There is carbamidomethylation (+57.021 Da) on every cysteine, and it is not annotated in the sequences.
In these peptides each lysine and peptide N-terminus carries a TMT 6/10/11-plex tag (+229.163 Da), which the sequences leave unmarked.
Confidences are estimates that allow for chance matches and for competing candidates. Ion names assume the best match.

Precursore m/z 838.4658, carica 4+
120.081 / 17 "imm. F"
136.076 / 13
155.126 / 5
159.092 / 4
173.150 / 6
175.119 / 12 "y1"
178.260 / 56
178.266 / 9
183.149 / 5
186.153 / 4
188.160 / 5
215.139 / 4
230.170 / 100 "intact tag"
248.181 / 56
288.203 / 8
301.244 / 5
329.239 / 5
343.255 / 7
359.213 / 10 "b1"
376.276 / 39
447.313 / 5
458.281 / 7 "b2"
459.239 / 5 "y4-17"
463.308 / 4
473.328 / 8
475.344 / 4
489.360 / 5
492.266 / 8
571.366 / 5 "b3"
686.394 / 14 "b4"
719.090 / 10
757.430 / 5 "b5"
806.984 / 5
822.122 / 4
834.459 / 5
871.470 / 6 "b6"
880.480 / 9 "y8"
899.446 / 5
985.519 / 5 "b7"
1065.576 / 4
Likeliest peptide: EVLDANNPDKNFLTTAIRPHGIFGPR, probability 0.90
Molecular formula: C145[13C]8H242N40[15N]2O42; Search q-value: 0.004; Order not fixed by the main ion series: P8-R18, P19-P25

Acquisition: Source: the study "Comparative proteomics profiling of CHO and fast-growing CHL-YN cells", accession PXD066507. The material is from Cricetulus griseus. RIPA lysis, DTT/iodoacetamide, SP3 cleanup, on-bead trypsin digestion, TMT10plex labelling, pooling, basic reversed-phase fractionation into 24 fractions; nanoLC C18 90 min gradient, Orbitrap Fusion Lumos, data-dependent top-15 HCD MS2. Experimental condition: tmt channels: CHO-K1-IgG cells, CHL-YN-IgG cells, lung tissue (triplicates); fraction: 12. The proteins were cleaved with trypsin. The spectra come from Orbitrap Fusion Lumos, and fragmentation was by HCD.